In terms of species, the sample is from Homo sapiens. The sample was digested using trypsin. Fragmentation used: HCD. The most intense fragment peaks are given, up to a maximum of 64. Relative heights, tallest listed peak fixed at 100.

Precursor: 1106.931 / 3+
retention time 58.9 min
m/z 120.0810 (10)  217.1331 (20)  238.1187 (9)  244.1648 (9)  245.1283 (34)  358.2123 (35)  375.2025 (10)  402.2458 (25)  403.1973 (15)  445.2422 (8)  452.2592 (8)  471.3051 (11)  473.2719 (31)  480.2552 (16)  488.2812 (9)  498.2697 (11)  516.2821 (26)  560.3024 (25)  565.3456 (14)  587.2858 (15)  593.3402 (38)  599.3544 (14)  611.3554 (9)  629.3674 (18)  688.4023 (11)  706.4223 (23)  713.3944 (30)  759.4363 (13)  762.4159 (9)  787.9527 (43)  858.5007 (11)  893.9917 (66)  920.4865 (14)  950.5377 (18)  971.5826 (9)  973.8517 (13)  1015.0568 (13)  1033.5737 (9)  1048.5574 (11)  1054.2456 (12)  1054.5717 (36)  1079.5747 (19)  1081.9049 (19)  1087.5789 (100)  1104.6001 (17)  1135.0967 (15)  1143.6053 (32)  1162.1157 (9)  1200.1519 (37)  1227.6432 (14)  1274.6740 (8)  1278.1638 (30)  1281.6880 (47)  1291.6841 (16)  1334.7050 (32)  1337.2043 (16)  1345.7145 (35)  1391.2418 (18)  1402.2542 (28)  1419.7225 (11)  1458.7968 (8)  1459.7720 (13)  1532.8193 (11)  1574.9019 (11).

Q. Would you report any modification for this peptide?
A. No, none.

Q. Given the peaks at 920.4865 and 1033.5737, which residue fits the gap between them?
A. A gap of 113.0872 fits leucine or isoleucine (L/I), residue mass 113.0841.

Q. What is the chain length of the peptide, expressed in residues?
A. 30 residues long.

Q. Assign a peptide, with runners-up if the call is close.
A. ASPFLLQYIQEEIPDYRNAVIVAKSPASAK
Reliability: near certain, 99%
Close rivals: none close

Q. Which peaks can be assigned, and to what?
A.
893.99: y17^2+
1281.69: y23^2+
787.95: y15^2+
1200.15: y22^2+
1054.57: y28^3+ iso1
1345.71: y24^2+
358.21: y4-H2O
245.13: internal-PF
1143.61: y21^2+
473.27: y5
1402.25: y25^2+
516.28: b5
560.30: y6
706.42: y14^2+
217.13: internal-PF-CO
1079.57: y20^2+
629.37: b6
950.54: y18^2+
1337.20: y24-NH3^2+
403.20: b4
1135.10: y21-NH3^2+
920.49: b8
599.35: internal-PFLLQ
759.44: y8
1015.06: y19^2+
1054.25: y28^3+
858.50: y9
688.40: y7
1574.90: y15
498.27: b5-H2O
1532.82: b13
1419.72: b12
120.08: Imm-F
375.20: a4
611.36: b6-H2O
238.12: b3-H2O
762.42: internal-PFLLQY
971.58: y10
1033.57: b9
1458.80: y26^2+
445.24: internal-SPFL